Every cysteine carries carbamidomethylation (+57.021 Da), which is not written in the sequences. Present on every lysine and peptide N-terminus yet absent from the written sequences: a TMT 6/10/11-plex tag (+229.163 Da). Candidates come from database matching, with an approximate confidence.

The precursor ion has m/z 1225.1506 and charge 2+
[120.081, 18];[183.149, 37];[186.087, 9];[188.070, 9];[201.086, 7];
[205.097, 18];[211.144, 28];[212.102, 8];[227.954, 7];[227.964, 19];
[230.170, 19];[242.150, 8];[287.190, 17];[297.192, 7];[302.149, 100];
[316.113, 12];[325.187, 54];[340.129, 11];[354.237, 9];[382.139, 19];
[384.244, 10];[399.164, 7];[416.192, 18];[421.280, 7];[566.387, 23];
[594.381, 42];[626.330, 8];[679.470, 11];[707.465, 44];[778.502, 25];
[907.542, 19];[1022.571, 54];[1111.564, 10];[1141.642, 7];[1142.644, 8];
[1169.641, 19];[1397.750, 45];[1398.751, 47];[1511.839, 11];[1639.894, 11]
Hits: {"GPPILAEDFLDIQGQPINPW": "almost certain"}
Chemical formula: C112[13C]4H174N25[15N]O32
Precursor error: -1.0 ppm
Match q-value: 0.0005
Measured neutral mass: 2448.287 Da
Labelled peaks: 120.081 [imm(F)], 183.149 [int(PI-CO)], 186.087 [int(QG)], 201.086 [int(AE)], 205.097 [y1], 211.144 [int(PI)], 212.102 [int(NP)], 230.170 [tag ion], 242.150 [int(IQ)], 287.190 [b1], 302.149 [y2], 316.113 [int(AED)], 325.187 [int(PIN)], 384.244 [b2], 399.164 [y3-NH3], 416.192 [y3], 421.280 [int(PPIL)], 566.387 [a4], 594.381 [b4], 626.330 [y5], 679.470 [a5], 707.465 [b5], 778.502 [b6], 907.542 [b7], 1022.571 [b8], 1141.642 [a9], 1142.644 [a9 iso1], 1169.641 [b9], 1397.750 [b11], 1398.751 [b11 iso1]

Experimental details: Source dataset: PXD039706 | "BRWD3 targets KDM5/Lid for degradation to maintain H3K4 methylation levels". The biological material was derived from Drosophila melanogaster. Conditions of this sample: material: embryos; time: 18-24 h after egg laying; extract: anti-HA immunoprecipitation; mixed conditions: BRWD3-HA IP and Oregon-R control IP, 3 replicates each. The protein sample was treated with trypsin for digestion. Spectra from Orbitrap Fusion, fragmentation method HCD.